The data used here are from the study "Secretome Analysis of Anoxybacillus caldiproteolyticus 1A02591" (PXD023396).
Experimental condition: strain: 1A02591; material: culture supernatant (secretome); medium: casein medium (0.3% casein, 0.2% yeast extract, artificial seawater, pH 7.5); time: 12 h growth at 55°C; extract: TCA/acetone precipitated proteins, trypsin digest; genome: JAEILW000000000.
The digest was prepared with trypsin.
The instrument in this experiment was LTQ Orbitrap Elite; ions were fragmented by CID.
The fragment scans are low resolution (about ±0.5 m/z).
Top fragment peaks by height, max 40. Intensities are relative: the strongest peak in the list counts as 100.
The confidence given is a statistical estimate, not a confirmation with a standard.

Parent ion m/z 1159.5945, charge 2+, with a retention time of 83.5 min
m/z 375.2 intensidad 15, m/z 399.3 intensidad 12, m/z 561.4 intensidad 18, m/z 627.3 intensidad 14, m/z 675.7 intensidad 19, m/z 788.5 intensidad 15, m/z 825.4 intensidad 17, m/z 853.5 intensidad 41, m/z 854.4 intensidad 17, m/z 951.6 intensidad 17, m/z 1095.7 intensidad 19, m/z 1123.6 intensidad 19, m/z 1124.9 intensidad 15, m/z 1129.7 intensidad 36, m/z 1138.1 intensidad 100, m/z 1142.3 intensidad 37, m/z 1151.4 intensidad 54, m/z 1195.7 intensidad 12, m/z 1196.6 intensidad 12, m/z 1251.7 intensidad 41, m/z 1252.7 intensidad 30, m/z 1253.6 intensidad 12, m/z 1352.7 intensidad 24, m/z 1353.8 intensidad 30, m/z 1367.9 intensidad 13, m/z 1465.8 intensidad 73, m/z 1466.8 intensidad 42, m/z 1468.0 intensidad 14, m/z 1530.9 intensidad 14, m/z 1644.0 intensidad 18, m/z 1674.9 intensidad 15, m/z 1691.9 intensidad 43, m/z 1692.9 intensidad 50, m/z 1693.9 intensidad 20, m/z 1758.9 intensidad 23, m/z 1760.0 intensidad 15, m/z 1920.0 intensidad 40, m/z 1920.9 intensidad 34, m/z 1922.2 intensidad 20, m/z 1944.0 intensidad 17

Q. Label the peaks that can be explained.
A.
mz,ion
375.2,y3
561.4,y5
788.5,y7
951.6,y8
1123.6,y10
1251.7,y12
1352.7,y13
1465.8,y14
1691.9,y16
1920.0,y18
399.3,b3
627.3,b5
853.5,b7
1195.7,b11
1367.9,b13
1530.9,b14
1644.0,b15
1944.0,b18
1674.9,y16-NH3
825.4,a7
854.4,b7 isotope
1252.7,y12 isotope
1466.8,y14 isotope
1692.9,y16 isotope
1920.9,y18 isotope

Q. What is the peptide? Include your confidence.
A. LREPMPELTGATAYLNGEVTR
P(correct): 0.99

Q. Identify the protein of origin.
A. Thiol-disulfide isomerase/thioredoxin (HNR31_000930, A0A7V9Z501), residues 4 to 24.

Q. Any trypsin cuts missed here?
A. Missed sites: 1, after R2.

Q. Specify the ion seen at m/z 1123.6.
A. It is y10 at m/z 1123.6: the last 10 residues (TAYLNGEVTR), charge 1+.

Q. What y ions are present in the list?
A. y3, y5, y7, y8, y10, y12, y13, y14, y16 and y18.